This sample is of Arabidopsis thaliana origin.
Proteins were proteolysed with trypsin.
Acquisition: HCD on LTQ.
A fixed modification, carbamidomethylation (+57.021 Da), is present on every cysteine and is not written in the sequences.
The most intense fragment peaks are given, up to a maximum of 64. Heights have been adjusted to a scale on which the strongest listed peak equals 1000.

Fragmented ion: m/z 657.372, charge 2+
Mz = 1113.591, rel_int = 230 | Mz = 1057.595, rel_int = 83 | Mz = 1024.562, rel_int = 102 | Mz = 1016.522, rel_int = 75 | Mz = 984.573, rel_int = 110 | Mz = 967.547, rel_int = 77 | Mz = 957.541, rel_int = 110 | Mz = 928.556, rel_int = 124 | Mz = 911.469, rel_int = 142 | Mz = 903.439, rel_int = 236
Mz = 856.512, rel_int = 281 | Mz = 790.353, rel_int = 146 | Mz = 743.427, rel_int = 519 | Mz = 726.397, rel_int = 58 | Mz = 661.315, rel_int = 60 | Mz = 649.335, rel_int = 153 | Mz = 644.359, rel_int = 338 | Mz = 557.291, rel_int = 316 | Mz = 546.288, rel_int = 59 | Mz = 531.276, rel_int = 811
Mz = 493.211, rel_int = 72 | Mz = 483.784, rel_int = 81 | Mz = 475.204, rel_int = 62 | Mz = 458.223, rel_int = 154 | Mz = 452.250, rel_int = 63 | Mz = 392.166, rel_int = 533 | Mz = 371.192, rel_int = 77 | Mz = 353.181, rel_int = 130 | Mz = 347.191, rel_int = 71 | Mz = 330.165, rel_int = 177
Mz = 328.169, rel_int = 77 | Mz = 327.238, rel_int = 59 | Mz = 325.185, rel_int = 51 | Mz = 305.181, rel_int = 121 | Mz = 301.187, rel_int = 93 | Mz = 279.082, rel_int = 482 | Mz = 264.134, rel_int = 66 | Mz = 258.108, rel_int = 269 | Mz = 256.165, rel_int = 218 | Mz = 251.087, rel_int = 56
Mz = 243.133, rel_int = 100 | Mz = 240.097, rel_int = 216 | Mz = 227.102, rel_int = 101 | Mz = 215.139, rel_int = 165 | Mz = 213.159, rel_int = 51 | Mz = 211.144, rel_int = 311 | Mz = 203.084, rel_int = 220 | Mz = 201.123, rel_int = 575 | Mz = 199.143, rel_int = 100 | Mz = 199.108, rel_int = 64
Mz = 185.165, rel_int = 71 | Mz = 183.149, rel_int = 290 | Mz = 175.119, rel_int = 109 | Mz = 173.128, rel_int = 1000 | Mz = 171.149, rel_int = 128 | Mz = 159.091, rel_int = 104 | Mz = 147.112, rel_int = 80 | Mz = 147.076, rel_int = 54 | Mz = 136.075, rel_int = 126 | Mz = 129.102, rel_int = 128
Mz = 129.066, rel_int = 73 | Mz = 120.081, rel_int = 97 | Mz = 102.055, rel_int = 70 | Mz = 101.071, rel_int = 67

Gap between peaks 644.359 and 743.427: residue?
Difference 99.068, in line with valine (V) (residue mass 99.068).

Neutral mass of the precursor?
1312.729 Da, found by subtracting 1.00728 from the m/z and multiplying the difference by 2.

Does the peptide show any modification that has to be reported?
None to report.

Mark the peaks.
a2 = 173.128; y5 = 531.276; b2 = 201.123; y7 = 743.427; y6 = 644.359; y8 = 856.512; b3 = 330.165; b4 = 458.223; internal-LEQ-18 = 353.181; y1-18 = 129.102; y3 = 305.181; y9 = 984.573; y9-18^2 = 483.784; y1 = 147.112; y9-17 = 967.547; internal-LEQ = 371.192; imm E = 102.055; imm Q = 101.071; y7-17 = 726.397

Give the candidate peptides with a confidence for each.
1. SLEQIVLPESAK (confident)

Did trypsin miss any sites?
None were missed.

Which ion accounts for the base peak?
That peak, m/z 173.128, is a2: the first 2 residues (SL), charge 1+, minus CO.